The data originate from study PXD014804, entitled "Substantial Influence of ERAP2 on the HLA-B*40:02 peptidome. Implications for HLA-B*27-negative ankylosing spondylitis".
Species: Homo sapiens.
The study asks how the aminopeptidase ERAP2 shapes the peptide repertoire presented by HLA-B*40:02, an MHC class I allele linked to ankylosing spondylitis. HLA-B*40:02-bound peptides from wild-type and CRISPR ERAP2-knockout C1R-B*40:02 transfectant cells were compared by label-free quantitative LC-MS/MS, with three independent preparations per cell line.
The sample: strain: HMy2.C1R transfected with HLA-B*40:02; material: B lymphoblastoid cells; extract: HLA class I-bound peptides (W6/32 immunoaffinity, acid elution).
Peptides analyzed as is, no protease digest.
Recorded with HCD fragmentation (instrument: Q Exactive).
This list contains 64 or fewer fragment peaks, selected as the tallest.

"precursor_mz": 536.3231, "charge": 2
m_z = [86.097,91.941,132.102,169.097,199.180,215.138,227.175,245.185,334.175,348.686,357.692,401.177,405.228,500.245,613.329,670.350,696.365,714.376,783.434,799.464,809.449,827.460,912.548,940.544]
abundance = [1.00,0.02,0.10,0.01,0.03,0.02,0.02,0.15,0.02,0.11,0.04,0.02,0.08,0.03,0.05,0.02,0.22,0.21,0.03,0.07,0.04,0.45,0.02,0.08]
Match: REDVLTLLL (prob. 99%)
PTMs: none | Formula: C48H86N12O15 | Monoisotopic mass: 1070.6336 Da | Bonds covered: 6 of 8 | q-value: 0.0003 | Species: Homo sapiens
Identified fragments: 132.102 [y1]; 245.185 [y2]; 401.177 [b3]; 500.245 [b4]; 613.329 [b5]; 714.376 [b6]; 357.692 [b6(2+)]; 827.460 [b7]; 940.544 [b8]; 227.175 [y2-H2O]; 696.365 [b6-H2O]; 348.686 [b6-H2O(2+)]; 809.449 [b7-H2O]; 405.228 [b7-H2O(2+)]; 799.464 [a7]; 912.548 [a8]; 215.138 [int. LT]; 86.097 [imm(L/I)]